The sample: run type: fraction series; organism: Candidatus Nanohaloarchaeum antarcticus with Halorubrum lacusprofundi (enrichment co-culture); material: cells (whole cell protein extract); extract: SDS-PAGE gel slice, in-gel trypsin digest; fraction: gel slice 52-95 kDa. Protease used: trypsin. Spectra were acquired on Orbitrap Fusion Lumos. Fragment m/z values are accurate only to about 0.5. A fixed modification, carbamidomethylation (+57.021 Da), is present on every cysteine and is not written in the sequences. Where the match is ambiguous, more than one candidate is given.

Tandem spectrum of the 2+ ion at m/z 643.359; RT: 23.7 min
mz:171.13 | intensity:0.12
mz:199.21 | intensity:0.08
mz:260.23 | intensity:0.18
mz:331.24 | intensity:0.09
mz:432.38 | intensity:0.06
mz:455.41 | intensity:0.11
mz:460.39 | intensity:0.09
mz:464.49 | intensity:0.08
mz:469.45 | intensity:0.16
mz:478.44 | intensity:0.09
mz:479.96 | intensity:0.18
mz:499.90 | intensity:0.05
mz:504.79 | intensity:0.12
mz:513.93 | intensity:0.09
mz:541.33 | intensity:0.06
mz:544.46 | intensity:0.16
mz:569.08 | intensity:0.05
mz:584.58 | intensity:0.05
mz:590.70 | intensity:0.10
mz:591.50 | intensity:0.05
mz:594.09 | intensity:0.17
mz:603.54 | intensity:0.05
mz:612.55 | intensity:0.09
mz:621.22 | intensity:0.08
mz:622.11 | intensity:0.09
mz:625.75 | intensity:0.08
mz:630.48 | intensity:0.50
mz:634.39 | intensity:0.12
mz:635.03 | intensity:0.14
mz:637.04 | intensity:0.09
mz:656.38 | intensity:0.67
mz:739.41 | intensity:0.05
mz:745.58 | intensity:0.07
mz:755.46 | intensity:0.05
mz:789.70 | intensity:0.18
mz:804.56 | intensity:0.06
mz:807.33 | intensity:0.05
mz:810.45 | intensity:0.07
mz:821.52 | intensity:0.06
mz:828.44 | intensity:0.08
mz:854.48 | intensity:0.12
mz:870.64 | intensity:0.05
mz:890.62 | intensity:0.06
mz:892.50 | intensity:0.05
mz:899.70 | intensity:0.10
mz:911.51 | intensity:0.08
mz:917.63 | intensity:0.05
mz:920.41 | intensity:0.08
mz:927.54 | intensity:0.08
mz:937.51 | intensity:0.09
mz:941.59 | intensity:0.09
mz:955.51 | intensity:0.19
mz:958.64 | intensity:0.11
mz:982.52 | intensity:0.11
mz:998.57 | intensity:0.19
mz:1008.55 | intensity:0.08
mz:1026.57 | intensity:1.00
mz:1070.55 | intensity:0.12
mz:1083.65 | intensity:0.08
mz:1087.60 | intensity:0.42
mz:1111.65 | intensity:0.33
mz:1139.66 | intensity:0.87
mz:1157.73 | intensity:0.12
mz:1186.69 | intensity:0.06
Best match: VVEGRDPTTALK
Posterior probability: 99%
Close rivals: none in contention
Modifications: none
Calculated monoisotopic mass: 1284.7038 Da
Intensity explained: 69%
Cleavages seen: 9 of 11
Neutral mass: 1284.703 Da
Residues the ladder does not order: G4-R5, P7-T8
Assigned peaks: 260.23 [y(2)], 331.24 [y(3)], 432.38 [y(4)], 630.48 [y(6)], 745.58 [y(7)], 958.64 [y(9)], 479.96 [y(9) 2+], 1087.60 [y(10)], 544.46 [y(10) 2+], 1186.69 [y(11)], 594.09 [y(11) 2+], 199.21 [b(2)], 541.33 [b(5)], 656.38 [b(6)], 854.48 [b(8)], 955.51 [b(9)], 478.44 [b(9) 2+], 1026.57 [b(10)], 513.93 [b(10) 2+], 1139.66 [b(11)], 941.59 [y(9)-NH3], 1070.55 [y(10)-NH3], 937.51 [b(9)-H2O], 1008.55 [b(10)-H2O], 171.13 [a(2)], 927.54 [a(9)], 998.57 [a(10)], 1111.65 [a(11)], 634.39 [parent-H2O 2+]